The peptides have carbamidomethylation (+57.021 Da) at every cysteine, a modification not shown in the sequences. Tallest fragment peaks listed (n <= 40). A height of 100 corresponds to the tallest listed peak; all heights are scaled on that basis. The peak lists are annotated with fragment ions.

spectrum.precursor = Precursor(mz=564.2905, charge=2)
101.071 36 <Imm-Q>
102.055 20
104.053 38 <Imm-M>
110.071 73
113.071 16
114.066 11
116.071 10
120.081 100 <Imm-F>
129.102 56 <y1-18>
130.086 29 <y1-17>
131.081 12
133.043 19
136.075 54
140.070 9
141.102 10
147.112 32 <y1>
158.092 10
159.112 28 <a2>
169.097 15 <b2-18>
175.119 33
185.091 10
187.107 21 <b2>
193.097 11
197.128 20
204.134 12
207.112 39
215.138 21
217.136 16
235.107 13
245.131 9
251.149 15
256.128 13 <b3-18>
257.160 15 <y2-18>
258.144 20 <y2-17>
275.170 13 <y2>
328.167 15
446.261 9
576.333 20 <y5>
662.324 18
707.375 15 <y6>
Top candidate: VSSFMSTLQK
Match probability: 0.99
Modifications: none | Elemental formula: C49H82N12O16S | Calculated monoisotopic mass: 1126.5692 Da | Matched intensity: 48% | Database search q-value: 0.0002 | Protein match: Apolipoprotein A-IV (Apoa4, P02651) | Taxon: Rattus norvegicus | Order not shown by the fragments: V1-S2, S3-F4, S6-L8

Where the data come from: The specimen is from Rattus norvegicus. Experimental condition: method: nanoLC-MS/MS, data-dependent acquisition, label-free. The sample was digested using trypsin.